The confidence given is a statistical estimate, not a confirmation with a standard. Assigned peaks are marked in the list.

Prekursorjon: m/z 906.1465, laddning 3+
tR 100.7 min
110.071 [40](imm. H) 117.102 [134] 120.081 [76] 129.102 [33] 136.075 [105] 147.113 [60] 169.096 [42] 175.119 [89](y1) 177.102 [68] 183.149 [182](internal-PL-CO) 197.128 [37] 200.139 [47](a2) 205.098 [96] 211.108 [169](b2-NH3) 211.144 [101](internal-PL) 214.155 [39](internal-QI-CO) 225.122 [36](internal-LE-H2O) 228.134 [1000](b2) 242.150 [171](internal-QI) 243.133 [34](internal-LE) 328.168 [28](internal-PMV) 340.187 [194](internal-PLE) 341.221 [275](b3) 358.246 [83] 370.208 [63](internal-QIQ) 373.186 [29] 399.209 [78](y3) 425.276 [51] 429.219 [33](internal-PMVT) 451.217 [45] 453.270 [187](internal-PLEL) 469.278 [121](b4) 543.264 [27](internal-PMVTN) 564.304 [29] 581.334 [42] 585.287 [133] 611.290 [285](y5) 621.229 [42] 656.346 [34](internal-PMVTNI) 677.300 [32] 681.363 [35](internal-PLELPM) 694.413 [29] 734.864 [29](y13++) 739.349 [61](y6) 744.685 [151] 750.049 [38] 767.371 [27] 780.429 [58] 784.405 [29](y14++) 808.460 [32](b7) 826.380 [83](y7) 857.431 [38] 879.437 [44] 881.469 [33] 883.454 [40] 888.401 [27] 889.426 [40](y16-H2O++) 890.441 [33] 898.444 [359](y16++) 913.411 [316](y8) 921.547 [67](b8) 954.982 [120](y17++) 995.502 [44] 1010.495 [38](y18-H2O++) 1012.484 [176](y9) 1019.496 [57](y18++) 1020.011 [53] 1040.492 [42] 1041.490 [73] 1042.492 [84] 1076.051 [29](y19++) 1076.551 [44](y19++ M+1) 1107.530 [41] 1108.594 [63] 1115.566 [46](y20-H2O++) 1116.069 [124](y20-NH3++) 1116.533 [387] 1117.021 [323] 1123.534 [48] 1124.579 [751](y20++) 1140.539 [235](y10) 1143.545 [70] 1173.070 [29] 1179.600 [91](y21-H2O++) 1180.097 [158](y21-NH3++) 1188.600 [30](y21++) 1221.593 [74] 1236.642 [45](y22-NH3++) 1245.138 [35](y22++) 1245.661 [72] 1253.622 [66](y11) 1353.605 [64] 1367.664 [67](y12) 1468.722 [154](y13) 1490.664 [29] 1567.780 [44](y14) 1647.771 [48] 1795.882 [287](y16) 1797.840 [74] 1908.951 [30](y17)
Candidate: VQIQPLELPMVTNIQVSSQPDSHR
Assignment confidence: 99%
Mods: none; Chemical formula: C117H194N34O38S; Monoisotopic mass: 2715.4014 Da; Precursor error: +6.0 ppm; Explained intensity: 68%; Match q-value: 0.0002; From protein: Interferon-induced protein 35 (Ifi35, F7FJL7); Taxon: Rattus norvegicus; Neutral mass: 2715.418 Da

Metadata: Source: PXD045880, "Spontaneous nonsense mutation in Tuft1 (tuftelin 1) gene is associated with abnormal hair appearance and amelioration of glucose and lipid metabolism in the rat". Organism: Rattus norvegicus. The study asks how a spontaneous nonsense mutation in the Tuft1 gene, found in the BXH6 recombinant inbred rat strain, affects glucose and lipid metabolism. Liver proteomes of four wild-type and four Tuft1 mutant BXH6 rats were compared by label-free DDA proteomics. The sample: strain: BXH6 recombinant inbred; material: liver; genotype: wild type. Enzymatic digestion was performed using trypsin. For these measurements the instrument was Orbitrap Exploris 480 and fragmentation was done by HCD.